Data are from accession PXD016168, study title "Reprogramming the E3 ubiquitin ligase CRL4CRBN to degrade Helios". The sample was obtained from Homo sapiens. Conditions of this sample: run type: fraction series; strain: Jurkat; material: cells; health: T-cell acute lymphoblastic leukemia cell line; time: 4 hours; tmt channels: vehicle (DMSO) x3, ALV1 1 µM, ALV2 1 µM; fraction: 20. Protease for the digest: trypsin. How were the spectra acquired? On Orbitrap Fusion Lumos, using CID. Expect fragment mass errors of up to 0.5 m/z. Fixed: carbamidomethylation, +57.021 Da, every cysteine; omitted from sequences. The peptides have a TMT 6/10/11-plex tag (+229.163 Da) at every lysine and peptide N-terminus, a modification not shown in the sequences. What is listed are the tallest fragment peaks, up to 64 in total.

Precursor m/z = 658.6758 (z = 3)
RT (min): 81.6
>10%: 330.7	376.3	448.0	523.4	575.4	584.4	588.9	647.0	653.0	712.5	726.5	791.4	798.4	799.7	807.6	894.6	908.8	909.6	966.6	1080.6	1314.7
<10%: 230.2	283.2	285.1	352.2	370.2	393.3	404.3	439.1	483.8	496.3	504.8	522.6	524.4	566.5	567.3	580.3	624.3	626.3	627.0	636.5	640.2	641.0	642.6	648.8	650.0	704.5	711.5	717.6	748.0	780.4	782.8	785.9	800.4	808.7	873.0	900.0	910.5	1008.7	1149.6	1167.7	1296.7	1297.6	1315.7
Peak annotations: y1 (376.3), y2 (523.4), y3++ (330.7), y4 (807.6), y4++ (404.3), y5 (894.6), y5++ (448.0), y6 (1008.7), y8++ (588.9), y11++ (704.5), y12++ (748.0), b1 (393.3), b5 (711.5), b6 (798.4), b8 (966.6), b8++ (483.8), b9 (1080.6), b10 (1167.7), b10++ (584.4), b11 (1314.7), b12++ (726.5), b13++ (799.7), b4-H2O (636.5), b6-H2O (780.4), b10-H2O (1149.6), b10-H2O++ (575.4), b11-H2O (1296.7), precursor-H2O+++ (653.0), y2 M+1 (524.4), y4 M+1 (808.7), b11 M+1 (1315.7)
Potential peptides:
- YSSSGSPANSFHFK, very high, 99%
Modified residues: only the fixed ones
Molecular formula: C84[13C]8H134N20[15N]2O26
Mass error: +0.4 ppm
Bonds covered: 11 of 13
Protein: Eukaryotic elongation factor 2 kinase (EEF2K, O00418)